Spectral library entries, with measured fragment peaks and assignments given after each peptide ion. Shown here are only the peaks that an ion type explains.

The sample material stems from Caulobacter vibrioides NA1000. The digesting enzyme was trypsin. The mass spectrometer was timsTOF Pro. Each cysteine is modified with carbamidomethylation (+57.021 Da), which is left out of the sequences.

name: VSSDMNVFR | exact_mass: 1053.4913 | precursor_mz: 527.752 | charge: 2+
290.0980 <3> int SSD
371.1523 <5> b4-H2O
421.2556 <3> y3
448.1465 <4> int SDMN
535.2980 <36> y4
617.2167 <5> b6-NH3
666.3398 <34> y5
781.3647 <33> y6
850.3853 <23> y7-H2O
868.3989 <100> y7
938.4107 <15> y8-NH3
955.4280 <89> y8
Match probability: 99%

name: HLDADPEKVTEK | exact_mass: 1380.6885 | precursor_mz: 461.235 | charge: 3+
251.1479 <18> b2
359.1929 <21> y3-H2O
415.1805 <21> int LDAD
437.2127 <31> b4
476.2721 <84> y4
552.2400 <100> b5
566.2769 <23> y10++
604.3660 <77> y5
733.3995 <17> y6
778.3364 <48> b7
830.4589 <37> y7
Match probability: 99%

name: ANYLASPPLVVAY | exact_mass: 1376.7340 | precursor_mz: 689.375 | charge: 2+
253.1174 <7> y2
277.1515 <7> int YL
308.1945 <8> int PPL
349.1480 <25> b3
407.2633 <28> int PPLV
434.2382 <12> a4
445.2055 <11> b4-NH3
462.2303 <9> b4
506.3347 <41> int PPLVV
602.2960 <14> b6-H2O
661.3997 <6> y6
758.4431 <100> y7
845.4703 <6> y8
846.4667 <6> y8 iso1
916.5081 <15> y9
927.4929 <23> b9
1026.5580 <36> b10
1125.6293 <6> b11
Match probability: 99%

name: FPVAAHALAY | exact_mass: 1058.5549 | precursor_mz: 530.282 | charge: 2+
253.1145 <23> y2
312.1651 <23> b6++
347.6830 <55> b7++
439.7454 <25> b9++
547.2926 <22> int PVAAHA
623.3339 <27> b6
716.3651 <23> y7
807.4363 <100> b8
815.4294 <22> y8
816.4353 <22> y8 iso1
878.5002 <23> b9
912.5005 <34> y9
Match probability: 99%